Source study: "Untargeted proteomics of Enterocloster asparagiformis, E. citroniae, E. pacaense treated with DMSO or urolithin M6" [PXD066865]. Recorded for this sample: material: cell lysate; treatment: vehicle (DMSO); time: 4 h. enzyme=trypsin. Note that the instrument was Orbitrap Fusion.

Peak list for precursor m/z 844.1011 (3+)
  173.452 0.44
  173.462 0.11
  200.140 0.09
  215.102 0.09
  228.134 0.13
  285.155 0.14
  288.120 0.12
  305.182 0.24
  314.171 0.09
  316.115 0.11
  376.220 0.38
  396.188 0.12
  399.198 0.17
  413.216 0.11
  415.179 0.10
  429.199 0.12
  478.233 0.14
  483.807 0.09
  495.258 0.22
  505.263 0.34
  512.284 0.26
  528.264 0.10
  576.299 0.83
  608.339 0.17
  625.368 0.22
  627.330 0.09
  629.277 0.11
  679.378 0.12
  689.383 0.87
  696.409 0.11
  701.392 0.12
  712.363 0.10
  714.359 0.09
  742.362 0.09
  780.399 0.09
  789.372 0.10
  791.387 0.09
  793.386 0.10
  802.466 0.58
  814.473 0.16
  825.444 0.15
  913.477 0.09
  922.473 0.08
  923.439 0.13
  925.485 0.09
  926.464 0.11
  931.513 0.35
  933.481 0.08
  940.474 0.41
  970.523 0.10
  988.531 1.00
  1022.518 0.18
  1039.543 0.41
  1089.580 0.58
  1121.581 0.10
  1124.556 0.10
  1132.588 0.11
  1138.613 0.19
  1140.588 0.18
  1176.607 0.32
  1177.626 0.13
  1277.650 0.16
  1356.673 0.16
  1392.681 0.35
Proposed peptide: LNGQVLAEDVVDTSTGEILAEAGTK - 99%
Chemical formula: C107H180N28O42; Explained intensity: 77%; Protein match: DNA-directed RNA polymerase subunit beta (rpoB, A0ABV2FYX1); Order taken from the database: L1-N2, G23-K25
Marked peaks: y3+ 305.182, y4+ 376.220, y5+ 505.263, y6+ 576.299, y7+ 689.383, y8+ 802.466, y9+ 931.513, y10+ 988.531, y11+ 1089.580, y12+ 1176.607, y13+ 1277.650, y14+ 1392.681, b2+ 228.134, b3+ 285.155, b4+ 413.216, b5+ 512.284, b6+ 625.368, b7+ 696.409, b8+ 825.444, b9+ 940.474, b10+ 1039.543, b11+ 1138.613, y10-H2O+ 970.523, b4-NH3+ 396.188, b5-NH3+ 495.258, b6-NH3+ 608.339, b7-NH3+ 679.378, b9-H2O+ 922.473, b9-NH3+ 923.439, b10-NH3+ 1022.518, b11-NH3+ 1121.581, a2+ 200.140, internal-DV 215.102, internal-TGE 288.120, internal-LAE 314.171, internal-AED 316.115, internal-NGQV 399.198, internal-AEDV 415.179, internal-LAED 429.199